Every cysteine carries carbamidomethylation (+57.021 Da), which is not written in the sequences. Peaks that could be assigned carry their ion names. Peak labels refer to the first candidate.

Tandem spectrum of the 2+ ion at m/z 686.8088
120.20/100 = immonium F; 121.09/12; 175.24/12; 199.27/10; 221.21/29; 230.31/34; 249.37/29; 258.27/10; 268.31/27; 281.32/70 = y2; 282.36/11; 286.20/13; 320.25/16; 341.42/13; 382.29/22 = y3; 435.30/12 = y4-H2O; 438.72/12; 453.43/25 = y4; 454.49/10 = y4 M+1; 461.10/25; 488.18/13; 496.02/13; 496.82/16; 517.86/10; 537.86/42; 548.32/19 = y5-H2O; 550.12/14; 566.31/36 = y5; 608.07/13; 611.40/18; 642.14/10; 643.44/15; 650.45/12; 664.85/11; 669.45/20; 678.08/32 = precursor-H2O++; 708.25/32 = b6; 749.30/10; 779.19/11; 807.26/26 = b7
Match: VCEDFGVIATFD [75%] / anything else [25%]

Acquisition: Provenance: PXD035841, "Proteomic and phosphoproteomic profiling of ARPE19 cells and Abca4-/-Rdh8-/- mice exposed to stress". Organisms in this study: Homo sapiens and Mus musculus. The sample: genotype: Abca4-/-Rdh8-/- double knockout; material: retina. Cleaved with trypsin. Which instrument and fragmentation? Orbitrap Fusion Lumos and HCD. MS2 resolution: low (0.5 m/z tolerance).